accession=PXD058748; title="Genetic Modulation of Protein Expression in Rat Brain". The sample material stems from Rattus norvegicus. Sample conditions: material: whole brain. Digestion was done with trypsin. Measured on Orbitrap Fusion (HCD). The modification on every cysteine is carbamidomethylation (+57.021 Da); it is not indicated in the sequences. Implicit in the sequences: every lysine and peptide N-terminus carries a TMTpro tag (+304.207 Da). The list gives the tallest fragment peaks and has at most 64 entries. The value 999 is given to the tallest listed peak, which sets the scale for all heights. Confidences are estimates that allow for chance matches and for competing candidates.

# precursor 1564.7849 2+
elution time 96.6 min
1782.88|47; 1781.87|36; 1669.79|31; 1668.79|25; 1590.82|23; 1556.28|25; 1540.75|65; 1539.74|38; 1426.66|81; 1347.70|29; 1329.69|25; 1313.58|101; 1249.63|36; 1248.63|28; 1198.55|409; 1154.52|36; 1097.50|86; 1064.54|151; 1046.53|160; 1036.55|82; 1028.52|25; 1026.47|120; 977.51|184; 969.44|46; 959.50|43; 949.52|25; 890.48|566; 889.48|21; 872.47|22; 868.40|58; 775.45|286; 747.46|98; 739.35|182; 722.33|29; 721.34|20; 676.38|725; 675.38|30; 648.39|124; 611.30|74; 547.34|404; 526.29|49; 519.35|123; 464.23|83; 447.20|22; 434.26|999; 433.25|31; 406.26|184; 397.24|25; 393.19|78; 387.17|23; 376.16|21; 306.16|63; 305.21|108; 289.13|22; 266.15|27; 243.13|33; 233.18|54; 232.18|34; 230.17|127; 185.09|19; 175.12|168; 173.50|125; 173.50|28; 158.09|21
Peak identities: [(175.12, "y1"), (306.16, "y2"), (393.19, "y3"), (464.23, "y4"), (611.30, "y5"), (739.35, "y6"), (868.40, "y7"), (969.44, "y8"), (1026.47, "y9"), (1097.50, "y10"), (1198.55, "y11"), (1313.58, "y12"), (1426.66, "y13"), (1539.74, "y14"), (1668.79, "y15"), (1781.87, "y16"), (434.26, "b1"), (547.34, "b2"), (676.38, "b3"), (775.45, "b4"), (890.48, "b5"), (977.51, "b6"), (1064.54, "b7"), (1248.63, "b9"), (1347.70, "b10"), (158.09, "y1-17"), (289.13, "y2-17"), (376.16, "y3-17"), (447.20, "y4-17"), (721.34, "y6-18"), (722.33, "y6-17"), (872.47, "b5-18"), (959.50, "b6-18"), (1046.53, "b7-18"), (1329.69, "b10-18"), (406.26, "a1"), (519.35, "a2"), (648.39, "a3"), (747.46, "a4"), (949.52, "a6"), (1036.55, "a7"), (1556.28, "prec-17(2+)"), (185.09, "SP internal"), (243.13, "IE internal"), (397.24, "PSVL internal"), (526.29, "PSVLE internal"), (305.21, "tag ion"), (1249.63, "b9+i"), (1540.75, "y14+i"), (1669.79, "y15+i"), (1782.88, "y16+i")]
Sequences that fit:
1) EIEVDSSPSVLEILDTAGTEQFASMR (prob. 99%)
Chemical formula: C128[13C]7H219N31[15N]2O49S | Precursor error: -0.1 ppm | Intensity explained: 92% | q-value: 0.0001 | Order not fixed by the main ion series: P8-S9